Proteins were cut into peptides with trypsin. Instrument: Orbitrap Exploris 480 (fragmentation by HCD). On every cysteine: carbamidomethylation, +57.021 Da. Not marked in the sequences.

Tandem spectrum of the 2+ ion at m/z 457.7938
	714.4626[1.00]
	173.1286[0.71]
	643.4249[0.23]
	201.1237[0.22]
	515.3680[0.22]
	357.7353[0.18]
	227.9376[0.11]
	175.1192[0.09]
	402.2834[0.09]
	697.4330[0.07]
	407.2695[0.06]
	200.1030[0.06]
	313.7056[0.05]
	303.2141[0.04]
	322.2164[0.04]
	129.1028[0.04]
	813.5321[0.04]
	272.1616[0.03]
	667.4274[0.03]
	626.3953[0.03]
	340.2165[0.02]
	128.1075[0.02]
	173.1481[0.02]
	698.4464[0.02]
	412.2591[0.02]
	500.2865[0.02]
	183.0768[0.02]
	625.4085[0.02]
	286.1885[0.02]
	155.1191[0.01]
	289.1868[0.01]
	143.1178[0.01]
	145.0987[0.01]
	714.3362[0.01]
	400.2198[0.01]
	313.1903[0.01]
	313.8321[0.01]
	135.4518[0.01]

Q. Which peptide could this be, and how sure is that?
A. SLAQKVLR
Chance of being right: 95%

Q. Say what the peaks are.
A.
a2: 173.1286
y1: 175.1192
AQ internal: 200.1030
b2: 201.1237
b3: 272.1616
LAQ internal: 313.1903
y5-NH3²⁺: 313.7056
y5²⁺: 322.2164
y6²⁺: 357.7353
b4: 400.2198
y4: 515.3680
y5-NH3: 626.3953
y5: 643.4249
y6-NH3: 697.4330
y6: 714.4626

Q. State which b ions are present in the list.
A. b2, b3 and b4.

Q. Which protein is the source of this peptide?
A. Tetratricopeptide repeat protein 7A (Ttc7a, Q8BGB2, Mus musculus), residues 796 to 803; number of other genes with the same peptide: 1.

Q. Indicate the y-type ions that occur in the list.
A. y1, y4, y5 and y6.

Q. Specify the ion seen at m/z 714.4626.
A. The peak at m/z 714.4626 is the ion y6, which here means the last 6 residues (AQKVLR), charge 1+.